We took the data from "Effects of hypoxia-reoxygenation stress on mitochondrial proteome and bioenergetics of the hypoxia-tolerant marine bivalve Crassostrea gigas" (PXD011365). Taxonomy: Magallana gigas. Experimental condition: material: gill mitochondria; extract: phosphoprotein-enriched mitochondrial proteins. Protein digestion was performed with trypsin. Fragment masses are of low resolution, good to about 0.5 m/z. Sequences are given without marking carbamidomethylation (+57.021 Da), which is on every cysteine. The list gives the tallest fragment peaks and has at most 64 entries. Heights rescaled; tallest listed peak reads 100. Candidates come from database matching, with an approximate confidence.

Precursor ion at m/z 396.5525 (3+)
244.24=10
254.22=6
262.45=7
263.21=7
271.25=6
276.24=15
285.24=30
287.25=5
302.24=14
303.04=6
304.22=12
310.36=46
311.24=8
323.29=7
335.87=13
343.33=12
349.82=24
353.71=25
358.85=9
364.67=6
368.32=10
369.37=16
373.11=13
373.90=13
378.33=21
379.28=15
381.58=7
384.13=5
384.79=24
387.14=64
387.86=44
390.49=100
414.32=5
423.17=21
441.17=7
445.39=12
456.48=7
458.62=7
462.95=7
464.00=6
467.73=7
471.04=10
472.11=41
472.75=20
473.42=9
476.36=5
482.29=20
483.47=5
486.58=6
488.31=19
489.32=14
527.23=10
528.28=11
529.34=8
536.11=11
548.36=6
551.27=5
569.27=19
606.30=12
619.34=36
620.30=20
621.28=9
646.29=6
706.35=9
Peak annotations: 244.24 (y2 +PK) | 343.33 (y3 +V) | 472.11 (y4 +E) | 619.34 (y5 +F) | 310.36 (y5 2+) | 706.35 (y6 +S) | 353.71 (y6 2+) | 467.73 (y8 2+ +DL) | 254.22 (b2 +RP) | 369.37 (b3 +D) | 482.29 (b4 +L) | 569.27 (b5 +S) | 285.24 (b5 2+) | 358.85 (b6 2+ +F) | 423.17 (b7 2+ +E) | 472.75 (b8 2+ +V) | 390.49 (parent-H2O 3+) | 483.47 (b4 iso1)
Match: RPDLSFEVPK
Confidence: high, 99%
Other possibilities: -
Mods: none | Calculated monoisotopic mass: 1186.6346 Da | Precursor error: +0.9 ppm | Bonds covered: 7 of 9 | Observed mass: 1186.636 Da